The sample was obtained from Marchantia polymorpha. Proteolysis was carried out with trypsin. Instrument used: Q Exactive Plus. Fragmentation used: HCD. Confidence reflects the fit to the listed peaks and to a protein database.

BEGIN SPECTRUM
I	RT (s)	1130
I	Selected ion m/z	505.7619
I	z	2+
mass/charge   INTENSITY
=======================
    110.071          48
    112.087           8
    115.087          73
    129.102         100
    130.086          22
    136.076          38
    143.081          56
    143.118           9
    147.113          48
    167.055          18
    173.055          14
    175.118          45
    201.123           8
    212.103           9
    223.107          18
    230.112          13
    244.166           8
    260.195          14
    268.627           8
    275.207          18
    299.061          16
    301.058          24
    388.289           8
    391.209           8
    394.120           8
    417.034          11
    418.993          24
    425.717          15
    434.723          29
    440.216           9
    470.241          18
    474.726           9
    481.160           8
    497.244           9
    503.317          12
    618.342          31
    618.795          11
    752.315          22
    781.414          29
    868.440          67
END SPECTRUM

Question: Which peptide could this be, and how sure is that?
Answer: AASYDDIKK 0.99

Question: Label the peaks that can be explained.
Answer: 115.087 = a2; 129.102 = y1-H2O; 130.086 = y1-NH3; 136.076 = imm. Y; 143.081 = b2; 147.113 = y1; 212.103 = b3-H2O; 230.112 = b3; 275.207 = y2; 388.289 = y3; 391.209 = y6++; 394.120 = int YDD; 425.717 = y7-H2O++; 434.723 = y7++; 470.241 = y8++; 497.244 = parent-NH3++; 503.317 = y4; 618.342 = y5; 781.414 = y6; 868.440 = y7

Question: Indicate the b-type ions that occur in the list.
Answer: b2 and b3.

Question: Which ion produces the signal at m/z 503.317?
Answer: The signal at m/z 503.317 is annotated y4: the last 4 residues (DIKK), charge 1+.

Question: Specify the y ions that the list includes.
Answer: y1, y2, y3, y4, y5, y6, y7 and y8.